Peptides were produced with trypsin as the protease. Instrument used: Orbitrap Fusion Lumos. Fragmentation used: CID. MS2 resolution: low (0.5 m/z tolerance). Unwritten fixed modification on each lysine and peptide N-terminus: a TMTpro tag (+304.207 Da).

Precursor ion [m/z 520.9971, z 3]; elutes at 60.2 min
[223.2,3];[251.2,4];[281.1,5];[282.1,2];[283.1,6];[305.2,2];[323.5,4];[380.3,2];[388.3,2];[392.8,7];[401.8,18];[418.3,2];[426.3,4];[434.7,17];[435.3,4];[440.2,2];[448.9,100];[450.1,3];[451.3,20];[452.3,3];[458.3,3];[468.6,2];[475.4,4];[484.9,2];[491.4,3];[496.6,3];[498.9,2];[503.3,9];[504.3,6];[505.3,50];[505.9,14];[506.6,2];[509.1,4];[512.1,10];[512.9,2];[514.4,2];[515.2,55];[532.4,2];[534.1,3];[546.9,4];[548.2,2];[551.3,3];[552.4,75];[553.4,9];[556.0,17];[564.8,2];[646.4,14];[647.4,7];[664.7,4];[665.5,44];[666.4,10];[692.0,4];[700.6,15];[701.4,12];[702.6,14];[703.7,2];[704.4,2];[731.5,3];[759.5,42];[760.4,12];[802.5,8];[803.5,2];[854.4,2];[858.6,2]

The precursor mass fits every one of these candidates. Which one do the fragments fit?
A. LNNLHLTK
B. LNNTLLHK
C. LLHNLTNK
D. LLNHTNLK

(A)
Matching b and y ions: 14 for A, 8 for B, 6 for C and 7 for D.

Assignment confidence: 0.99
Identified fragments: 380.3 -> b4^2+, 401.8 -> y4^2+, 418.3 -> b1, 448.9 -> b5^2+, 451.3 -> y1, 452.3 -> y1 iso1, 458.3 -> y5^2+, 505.3 -> b6^2+, 532.4 -> b2, 552.4 -> y2, 553.4 -> y2 iso1, 556.0 -> b7^2+, 646.4 -> b3, 665.5 -> y3, 666.4 -> y3 iso1, 759.5 -> b4, 760.4 -> b4 iso1, 802.5 -> y4, 803.5 -> y4 iso1